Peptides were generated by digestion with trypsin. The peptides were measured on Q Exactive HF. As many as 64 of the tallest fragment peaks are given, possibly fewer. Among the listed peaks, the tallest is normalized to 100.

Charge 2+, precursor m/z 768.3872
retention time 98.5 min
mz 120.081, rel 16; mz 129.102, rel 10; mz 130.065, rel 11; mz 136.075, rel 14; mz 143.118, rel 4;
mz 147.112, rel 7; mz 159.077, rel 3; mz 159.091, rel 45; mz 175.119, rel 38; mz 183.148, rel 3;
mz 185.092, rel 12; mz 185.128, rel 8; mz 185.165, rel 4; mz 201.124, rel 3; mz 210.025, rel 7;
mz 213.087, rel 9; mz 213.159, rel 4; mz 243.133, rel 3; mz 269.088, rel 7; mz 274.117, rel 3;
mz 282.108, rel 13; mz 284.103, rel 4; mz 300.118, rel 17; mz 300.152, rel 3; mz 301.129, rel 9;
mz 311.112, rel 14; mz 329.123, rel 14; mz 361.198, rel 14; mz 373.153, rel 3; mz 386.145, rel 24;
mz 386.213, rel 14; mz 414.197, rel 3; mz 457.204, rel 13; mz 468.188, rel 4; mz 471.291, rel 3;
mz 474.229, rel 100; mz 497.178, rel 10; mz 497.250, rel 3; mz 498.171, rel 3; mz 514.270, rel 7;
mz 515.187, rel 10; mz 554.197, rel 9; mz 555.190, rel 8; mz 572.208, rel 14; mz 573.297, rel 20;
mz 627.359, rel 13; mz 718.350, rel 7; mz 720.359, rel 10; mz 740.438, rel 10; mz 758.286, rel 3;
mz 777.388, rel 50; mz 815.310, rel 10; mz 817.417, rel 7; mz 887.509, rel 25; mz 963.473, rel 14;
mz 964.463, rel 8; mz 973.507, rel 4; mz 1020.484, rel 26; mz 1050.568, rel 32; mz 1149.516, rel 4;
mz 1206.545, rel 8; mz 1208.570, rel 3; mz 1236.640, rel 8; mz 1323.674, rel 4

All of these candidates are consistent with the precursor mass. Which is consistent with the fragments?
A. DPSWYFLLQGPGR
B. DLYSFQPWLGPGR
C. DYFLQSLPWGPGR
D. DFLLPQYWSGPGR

A = DPSWYFLLQGPGR.

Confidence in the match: confident, 99%
What each peak is: imm(W) at 159.091, y1 at 175.119, y9 at 1050.568, y8 at 887.509, b3 at 300.118, imm(F) at 120.081, imm(Y) at 136.075, y4 at 386.213, b3-H2O at 282.108, y6 at 627.359, a2 at 185.092, y7 at 740.438, b2 at 213.087, y10 at 1236.640, y5 at 514.270, y11 at 1323.674, b4-H2O at 468.188, y5-NH3 at 497.250